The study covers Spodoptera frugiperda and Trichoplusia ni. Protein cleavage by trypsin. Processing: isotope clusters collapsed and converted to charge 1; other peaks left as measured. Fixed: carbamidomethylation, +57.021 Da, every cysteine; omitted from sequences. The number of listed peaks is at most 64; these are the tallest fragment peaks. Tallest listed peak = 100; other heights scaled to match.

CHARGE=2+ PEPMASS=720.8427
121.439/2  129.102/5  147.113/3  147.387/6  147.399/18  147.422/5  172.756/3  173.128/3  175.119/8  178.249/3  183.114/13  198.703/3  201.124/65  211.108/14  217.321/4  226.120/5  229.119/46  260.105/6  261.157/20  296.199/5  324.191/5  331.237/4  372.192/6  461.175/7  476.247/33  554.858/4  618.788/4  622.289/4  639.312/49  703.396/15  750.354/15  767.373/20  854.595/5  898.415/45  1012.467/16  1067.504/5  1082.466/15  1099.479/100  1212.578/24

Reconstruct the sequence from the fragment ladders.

Precursor neutral mass is 1439.671 Da (m/z 720.8427, charge state 2+).

From the C-terminus, the y series, with water plus one proton (19.018) as its origin:
y1 147.113: +128.095 = K
y2 261.157: +114.044 = N
y4 476.247: +215.090 = a gap that may be N + T, or Q + S (this step gives no order)
y5 639.312: +163.065 = Y
y6 767.373: +128.061 = Q
y7 898.415: +131.042 = M
y8 1012.467: +114.052 = N
y9 1099.479: +87.012 = S
y10 1212.578: +113.099 = L/I
From the end of the y ladder to the whole peptide (MH+): 228.10 = a gap that may be D + L/I, or E + V, or M + P, or N + N (this step gives no order)

What the steps support is <gap 228.10>LSNMQY<gap 215.090>NK; they leave the rest open. Any L could be I.

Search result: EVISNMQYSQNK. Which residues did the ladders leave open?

The gap of 228.10 is EV, calculated 228.111.
The gap of 215.090 is SQ, calculated 215.091.
The peptide's calculated mass is 1439.671 Da.

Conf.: 0.99
What each peak is: 147.113 [y1]; 261.157 [y2]; 476.247 [y4]; 639.312 [y5]; 767.373 [y6]; 898.415 [y7]; 1012.467 [y8]; 1099.479 [y9]; 1212.578 [y10]; 229.119 [b2]; 129.102 [y1-18]; 372.192 [y3-17]; 622.289 [y5-17]; 750.354 [y6-17]; 1082.466 [y9-17]; 211.108 [b2-18]; 324.191 [b3-18]; 201.124 [a2]; 260.105 [internal MQ]